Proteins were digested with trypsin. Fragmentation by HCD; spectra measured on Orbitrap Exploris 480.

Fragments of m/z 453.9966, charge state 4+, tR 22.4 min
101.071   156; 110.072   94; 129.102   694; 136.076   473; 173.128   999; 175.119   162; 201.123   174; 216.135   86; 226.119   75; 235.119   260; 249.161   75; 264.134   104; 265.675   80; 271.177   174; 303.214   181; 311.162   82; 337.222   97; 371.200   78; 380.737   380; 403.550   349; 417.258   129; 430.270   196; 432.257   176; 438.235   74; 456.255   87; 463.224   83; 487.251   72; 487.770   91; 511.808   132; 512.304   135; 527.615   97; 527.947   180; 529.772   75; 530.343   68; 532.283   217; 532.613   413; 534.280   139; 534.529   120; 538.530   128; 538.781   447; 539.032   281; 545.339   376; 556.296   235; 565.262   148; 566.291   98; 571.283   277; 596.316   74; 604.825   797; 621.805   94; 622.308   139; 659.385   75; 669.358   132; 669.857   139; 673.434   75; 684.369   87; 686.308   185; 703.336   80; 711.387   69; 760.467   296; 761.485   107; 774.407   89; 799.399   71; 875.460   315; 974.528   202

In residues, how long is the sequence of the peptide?
Its length is 15 residues.

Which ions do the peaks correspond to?
101.071 imm(Q)
110.072 imm(H)
136.076 imm(Y)
173.128 a2
175.119 y1
201.123 b2
265.675 y4^2
371.200 y9^3
403.550 y10^3
417.258 y3
438.235 y7^2
487.770 y8^2
530.343 y4
556.296 y9^2
596.316 y10-NH3^2
604.825 y10^2
659.385 y5
684.369 b6-H2O
774.407 y6
875.460 y7
974.528 y8

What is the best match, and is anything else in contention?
{"TVQYIPHVTDEIKNR": "very high, 99%"}